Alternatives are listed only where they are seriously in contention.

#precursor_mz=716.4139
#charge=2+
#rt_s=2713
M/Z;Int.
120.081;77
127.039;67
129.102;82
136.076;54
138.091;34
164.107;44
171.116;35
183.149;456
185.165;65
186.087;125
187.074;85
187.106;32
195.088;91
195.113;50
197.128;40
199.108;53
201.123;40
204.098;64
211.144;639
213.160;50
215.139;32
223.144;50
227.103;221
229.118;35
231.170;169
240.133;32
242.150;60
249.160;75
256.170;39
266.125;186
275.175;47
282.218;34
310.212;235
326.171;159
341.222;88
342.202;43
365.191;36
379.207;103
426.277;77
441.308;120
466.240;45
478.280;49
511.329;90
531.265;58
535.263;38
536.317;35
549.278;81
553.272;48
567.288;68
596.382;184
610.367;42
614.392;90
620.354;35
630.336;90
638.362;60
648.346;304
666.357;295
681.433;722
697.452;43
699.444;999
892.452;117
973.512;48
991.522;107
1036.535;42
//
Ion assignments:
- b2, 195.088
- y2-H2O, 213.160
- y2, 231.170
- b3, 266.125
- int VPL, 310.212
- int VPE, 326.171
- b4, 379.207
- y4, 441.308
- b5, 466.240
- b6-H2O, 549.278
- b6, 567.288
- a7, 638.362
- b7-H2O, 648.346
- b7, 666.357
- b9, 892.452
- b10-H2O, 973.512
- b10, 991.522
Sequence: GHAISTVPEVPLVI
Conf.: firm
Modifications: none | Precursor error: -0.0 ppm | Matched intensity: 29% | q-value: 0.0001 | Protein match: 60S ribosomal protein (AA0117_g3753, A0A177DWF9) | Location: 139-152 | Measured neutral mass: 1430.813 Da | Cleavage: one end was not made by the enzyme | Residues whose order the peaks leave open: G1-H2, P8-E9, P11-L12, V13-I14

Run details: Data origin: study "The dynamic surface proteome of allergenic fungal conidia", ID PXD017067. The sample: organism: Alternaria alternata; material: resting conidia. enzyme=trypsin. The instrument in this experiment was Q Exactive.